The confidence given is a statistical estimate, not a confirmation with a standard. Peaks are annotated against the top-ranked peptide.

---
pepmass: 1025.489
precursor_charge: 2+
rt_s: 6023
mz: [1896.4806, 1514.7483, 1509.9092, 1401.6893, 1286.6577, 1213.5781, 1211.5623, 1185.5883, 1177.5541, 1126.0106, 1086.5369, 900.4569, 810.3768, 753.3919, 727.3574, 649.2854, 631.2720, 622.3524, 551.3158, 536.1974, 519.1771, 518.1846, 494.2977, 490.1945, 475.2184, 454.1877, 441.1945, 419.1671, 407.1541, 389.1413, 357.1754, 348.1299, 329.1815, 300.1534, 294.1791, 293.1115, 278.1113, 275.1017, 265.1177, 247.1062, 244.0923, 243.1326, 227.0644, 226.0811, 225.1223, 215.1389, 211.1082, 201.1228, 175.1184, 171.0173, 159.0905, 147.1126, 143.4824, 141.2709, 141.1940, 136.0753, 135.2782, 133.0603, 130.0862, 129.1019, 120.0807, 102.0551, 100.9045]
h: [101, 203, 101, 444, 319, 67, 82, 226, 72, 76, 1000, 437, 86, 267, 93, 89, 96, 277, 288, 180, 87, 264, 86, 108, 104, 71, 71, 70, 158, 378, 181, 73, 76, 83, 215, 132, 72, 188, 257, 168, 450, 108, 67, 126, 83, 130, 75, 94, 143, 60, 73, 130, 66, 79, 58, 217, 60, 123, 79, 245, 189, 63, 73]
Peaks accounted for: y1 +K 147.1126, y2 +F 294.1791, y4 +SL 494.2977, y5 +G 551.3158, y6 +A 622.3524, y7 +M 753.3919, y8 +F 900.4569, y9 +W 1086.5369, y10 +V 1185.5883, y11 +T 1286.6577, y12 +D 1401.6893, y13 +L 1514.7483, b2 +EY 293.1115, b3 +N 407.1541, b4 +E 536.1974, b5 +L 649.2854, y1-H2O 129.1019, y1-NH3 130.0862, b2-H2O 275.1017, b3-H2O 389.1413, b4-H2O 518.1846, b4-NH3 519.1771, b5-H2O 631.2720, a1 102.0551, a2 265.1177, internal TV 201.1228, internal EL-CO 215.1389, internal EL-H2O 225.1223, internal NE-H2O 226.0811, internal EL 243.1326, internal NE 244.0923, internal YN 278.1113, internal AGSL 329.1815, internal NEL 357.1754, imm F 120.0807, imm Y 136.0753, imm W 159.0905
Candidates: {"EYNELDTVWFMAGSLFK": "confident"}
Modified residues: none
Formula: C96H136N20O28S
Monoisotopic mass: 2048.9554 Da
Share of listed intensity explained: 78%
Backbone bonds with an ion: 14 of 16
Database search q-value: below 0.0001
Source protein: Rubisco LSMT substrate-binding domain-containing protein (AXG93_4876s1110, A0A176WC59)
Protein's organism: Marchantia polymorpha
Order not shown by the fragments: E1-Y2, S14-L15

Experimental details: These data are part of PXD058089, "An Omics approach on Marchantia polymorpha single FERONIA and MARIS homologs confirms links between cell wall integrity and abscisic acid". This one is from Marchantia polymorpha. The sample: run type: fraction series; material: thallus with rhizoids; pooled conditions: Tak-1, Tak-2, Mpfer-1, Mpmri-1; extract: strong cation exchange fractionation; fraction: SCX fraction 8. Protease for the digest: trypsin. Mass spectrometer: Q Exactive Plus. Fragmentation method: HCD.